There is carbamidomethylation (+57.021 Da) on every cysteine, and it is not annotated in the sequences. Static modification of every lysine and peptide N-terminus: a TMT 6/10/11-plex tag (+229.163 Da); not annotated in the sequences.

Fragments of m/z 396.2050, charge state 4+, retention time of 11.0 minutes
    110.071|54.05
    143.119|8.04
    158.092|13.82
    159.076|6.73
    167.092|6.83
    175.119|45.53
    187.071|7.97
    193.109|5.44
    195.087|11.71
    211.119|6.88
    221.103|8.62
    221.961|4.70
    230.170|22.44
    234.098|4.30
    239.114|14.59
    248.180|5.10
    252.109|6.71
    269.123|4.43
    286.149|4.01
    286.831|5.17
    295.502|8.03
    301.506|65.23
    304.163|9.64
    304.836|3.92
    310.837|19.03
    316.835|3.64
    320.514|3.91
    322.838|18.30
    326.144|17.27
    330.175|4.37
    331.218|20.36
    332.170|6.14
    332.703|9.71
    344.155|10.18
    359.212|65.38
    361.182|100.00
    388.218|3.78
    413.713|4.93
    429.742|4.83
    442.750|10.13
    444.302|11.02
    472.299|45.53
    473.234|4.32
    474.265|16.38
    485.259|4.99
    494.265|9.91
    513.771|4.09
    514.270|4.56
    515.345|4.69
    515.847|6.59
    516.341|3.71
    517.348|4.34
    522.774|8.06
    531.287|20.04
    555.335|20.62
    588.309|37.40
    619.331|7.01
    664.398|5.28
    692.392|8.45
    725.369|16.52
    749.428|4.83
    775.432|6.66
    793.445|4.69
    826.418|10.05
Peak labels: H immonium at 110.07, y1-NH3 at 158.09, internal GE-CO at 159.08, internal HG-CO at 167.09, y1 at 175.12, internal GE at 187.07, internal HG at 195.09, internal HT-CO at 211.12, internal HT-H2O at 221.10, tag ion at 230.17, internal HT at 239.11, internal HGG at 252.11, y2-H2O at 286.15, y2 at 304.16, a1 at 331.22, b6+++ at 332.17, y3-NH3 at 344.16, b1 at 359.21, y3 at 361.18, y8++ at 413.71, a2 at 444.30, b2 at 472.30, y9-H2O++ at 473.23, y4 at 474.27, y5 at 531.29, b3-CH4SO at 555.34, y6 at 588.31, b3 at 619.33, b4-CH4SO at 692.39, y7 at 725.37, y8 at 826.42
Proposed peptides:
1. ELM[+15.9949]HTHGGLGER 99%
PTMs: oxidation on M3 | Formula: C63[13C]4H109N20[15N]O21S | Precursor mass error: -1.5 ppm | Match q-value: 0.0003 | Observed mass: 1580.791 Da | Order taken from the database: none

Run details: The sample analysed here came from Arabidopsis thaliana. Proteins were proteolysed with trypsin. Spectra were recorded on Q Exactive using HCD fragmentation.